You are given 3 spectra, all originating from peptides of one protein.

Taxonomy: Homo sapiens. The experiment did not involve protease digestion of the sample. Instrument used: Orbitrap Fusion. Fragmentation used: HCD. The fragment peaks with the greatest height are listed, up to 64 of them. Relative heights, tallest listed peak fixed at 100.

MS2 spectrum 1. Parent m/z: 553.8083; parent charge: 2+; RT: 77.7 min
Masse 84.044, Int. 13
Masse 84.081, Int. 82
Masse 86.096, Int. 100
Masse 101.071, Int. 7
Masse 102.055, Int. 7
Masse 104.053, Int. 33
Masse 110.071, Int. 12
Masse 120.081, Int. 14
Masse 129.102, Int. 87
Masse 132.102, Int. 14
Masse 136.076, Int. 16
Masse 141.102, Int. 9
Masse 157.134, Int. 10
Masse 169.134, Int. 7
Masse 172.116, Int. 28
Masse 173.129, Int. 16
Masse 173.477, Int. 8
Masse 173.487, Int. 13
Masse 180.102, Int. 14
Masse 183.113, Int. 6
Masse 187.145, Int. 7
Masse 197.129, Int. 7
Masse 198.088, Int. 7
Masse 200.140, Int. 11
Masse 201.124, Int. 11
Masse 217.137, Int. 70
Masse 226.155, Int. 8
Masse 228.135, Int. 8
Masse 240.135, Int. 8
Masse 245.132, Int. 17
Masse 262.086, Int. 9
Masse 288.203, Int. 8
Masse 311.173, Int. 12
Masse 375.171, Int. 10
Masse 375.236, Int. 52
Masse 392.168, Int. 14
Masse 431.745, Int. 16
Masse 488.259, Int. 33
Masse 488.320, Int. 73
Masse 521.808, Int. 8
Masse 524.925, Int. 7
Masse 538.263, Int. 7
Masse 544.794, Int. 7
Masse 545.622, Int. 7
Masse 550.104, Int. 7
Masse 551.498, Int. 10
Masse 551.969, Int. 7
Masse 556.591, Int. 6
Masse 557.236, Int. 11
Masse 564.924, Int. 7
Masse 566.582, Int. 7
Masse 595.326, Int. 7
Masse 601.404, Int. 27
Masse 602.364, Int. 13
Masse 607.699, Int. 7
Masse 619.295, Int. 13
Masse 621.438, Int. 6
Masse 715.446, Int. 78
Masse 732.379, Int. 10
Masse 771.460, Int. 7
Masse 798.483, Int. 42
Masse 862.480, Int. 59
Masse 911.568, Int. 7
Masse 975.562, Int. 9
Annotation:
  132.102 y1
  288.203 y2
  375.236 y3
  488.320 y4
  601.404 y5
  715.446 y6
  862.480 y7
  431.745 y7^2
  975.562 y8
  245.132 b2
  392.168 b3
  619.295 b5
  732.379 b6
  488.259 b8^2
  798.483 y7-CH4SO
  911.568 y8-CH4SO
  217.137 a2
  521.808 parent-CH4SO^2
  173.129 int. IS-CO
  183.113 int. IS-H2O
  200.140 int. NL-CO
  201.124 int. IS
  228.135 int. NL
  262.086 int. M[Oxidation]N
  375.171 int. LM[Oxidation]N
  86.096 immonium L/I
  104.053 immonium M
Proposed sequence: MLM[Oxidation]NLISRL
Probability correct: 0.99

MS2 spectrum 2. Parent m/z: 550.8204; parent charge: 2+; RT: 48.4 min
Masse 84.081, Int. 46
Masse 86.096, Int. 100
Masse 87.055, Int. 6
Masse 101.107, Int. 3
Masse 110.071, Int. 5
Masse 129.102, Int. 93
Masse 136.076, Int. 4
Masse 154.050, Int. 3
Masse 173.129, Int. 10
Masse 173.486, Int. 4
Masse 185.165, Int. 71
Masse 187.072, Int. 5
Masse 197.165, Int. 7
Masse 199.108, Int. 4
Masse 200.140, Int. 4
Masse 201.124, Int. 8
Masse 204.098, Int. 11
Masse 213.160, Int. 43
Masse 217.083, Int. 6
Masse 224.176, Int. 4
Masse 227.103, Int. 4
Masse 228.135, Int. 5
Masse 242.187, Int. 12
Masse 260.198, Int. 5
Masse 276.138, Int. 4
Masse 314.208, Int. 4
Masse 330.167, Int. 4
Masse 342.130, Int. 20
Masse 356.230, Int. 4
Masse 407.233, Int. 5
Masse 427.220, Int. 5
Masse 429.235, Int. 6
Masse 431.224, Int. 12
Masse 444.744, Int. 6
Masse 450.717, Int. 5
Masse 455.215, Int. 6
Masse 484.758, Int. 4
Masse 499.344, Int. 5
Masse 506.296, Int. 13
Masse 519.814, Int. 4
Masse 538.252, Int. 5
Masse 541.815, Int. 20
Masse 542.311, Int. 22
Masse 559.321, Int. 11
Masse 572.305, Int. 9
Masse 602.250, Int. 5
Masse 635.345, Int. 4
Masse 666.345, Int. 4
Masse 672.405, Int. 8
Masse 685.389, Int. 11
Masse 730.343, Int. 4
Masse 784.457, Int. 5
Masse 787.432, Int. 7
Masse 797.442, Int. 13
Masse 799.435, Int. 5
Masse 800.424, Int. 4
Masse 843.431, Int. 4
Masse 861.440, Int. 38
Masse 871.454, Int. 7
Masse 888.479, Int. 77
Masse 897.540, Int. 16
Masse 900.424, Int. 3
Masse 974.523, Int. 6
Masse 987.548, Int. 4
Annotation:
  204.098 y2
  431.224 y4
  559.321 y5
  672.405 y6
  787.432 y7
  888.479 y8
  444.744 y8^2
  987.548 y9
  213.160 b2
  314.208 b3
  429.235 b4
  784.457 b7
  897.540 b8
  506.296 b9^2
  187.072 y2-NH3
  871.454 y8-NH3
  185.165 a2
  541.815 parent-H2O^2
  173.129 int. VT-CO
  200.140 int. NI-CO
  201.124 int. VT
  217.083 int. TD
  228.135 int. NI
  330.167 int. TDI
  356.230 int. IKN
  84.081 immonium K-NH3
  86.096 immonium L/I
  87.055 immonium N
  101.107 immonium K
Proposed sequence: IVTDIKNINA
Probability correct: 0.99
Further peaks fit a co-eluting peptide: KLPEDIM[Oxidation]KL (2+), giving b2 242.187, y2 260.198, y3 407.233, y5 635.345, b7 843.431, y7 861.440, y8 974.523

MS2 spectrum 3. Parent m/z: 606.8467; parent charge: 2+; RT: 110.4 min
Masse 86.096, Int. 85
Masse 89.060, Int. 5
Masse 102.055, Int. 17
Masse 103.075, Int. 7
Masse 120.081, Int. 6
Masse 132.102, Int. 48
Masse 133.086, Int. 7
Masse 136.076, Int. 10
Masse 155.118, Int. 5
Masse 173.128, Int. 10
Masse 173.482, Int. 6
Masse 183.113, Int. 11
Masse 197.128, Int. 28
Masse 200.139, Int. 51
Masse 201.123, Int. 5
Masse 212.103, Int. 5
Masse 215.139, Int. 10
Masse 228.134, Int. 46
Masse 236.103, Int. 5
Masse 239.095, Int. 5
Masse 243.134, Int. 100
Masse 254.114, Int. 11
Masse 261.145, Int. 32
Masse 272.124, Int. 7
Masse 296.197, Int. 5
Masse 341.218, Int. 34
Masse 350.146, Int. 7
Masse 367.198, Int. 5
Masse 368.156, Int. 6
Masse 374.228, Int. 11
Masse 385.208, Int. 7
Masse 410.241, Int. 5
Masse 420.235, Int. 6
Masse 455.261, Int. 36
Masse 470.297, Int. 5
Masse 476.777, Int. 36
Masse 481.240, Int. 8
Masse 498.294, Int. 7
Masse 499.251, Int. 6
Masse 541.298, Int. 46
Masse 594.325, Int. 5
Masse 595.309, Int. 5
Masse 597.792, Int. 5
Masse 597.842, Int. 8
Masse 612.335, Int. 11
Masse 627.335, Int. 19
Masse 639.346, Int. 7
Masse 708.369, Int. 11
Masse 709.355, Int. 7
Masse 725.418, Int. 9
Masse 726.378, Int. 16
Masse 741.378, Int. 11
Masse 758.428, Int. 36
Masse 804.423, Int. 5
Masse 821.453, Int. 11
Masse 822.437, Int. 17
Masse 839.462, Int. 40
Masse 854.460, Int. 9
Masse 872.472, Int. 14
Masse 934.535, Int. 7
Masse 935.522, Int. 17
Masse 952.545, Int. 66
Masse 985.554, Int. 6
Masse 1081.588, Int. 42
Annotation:
  132.102 y1
  261.145 y2
  374.228 y3
  758.428 y7
  872.472 y8
  985.554 y9
  228.134 b2
  341.218 b3
  455.261 b4
  639.346 b6
  726.378 b7
  839.462 b8
  952.545 b9
  1081.588 b10
  243.134 y2-H2O
  854.460 y8-H2O
  708.369 b7-H2O
  709.355 b7-NH3
  821.453 b8-H2O
  822.437 b8-NH3
  934.535 b9-H2O
  935.522 b9-NH3
  200.139 a2
  597.842 parent-H2O^2
  173.128 int. SL-CO
  183.113 int. SL-H2O
  201.123 int. SL
  212.103 int. NP
  254.114 int. PSS-H2O
  272.124 int. PSS
  385.208 int. PSSL
  498.294 int. PSSLL
  627.335 int. PSSLLE
  86.096 immonium L/I
  102.055 immonium E
Proposed sequence: NLINPSSLLEL
Probability correct: 0.99

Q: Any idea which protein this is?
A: Protein SDA1 homolog (SDAD1, Q9NVU7).

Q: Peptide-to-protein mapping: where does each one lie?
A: NLINPSSLLEL (111-121), IVTDIKNINA (141-150), MLMNLISRL (316-324).

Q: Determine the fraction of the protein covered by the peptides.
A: Residues covered: 30; residues in the protein: 687; coverage: 4%.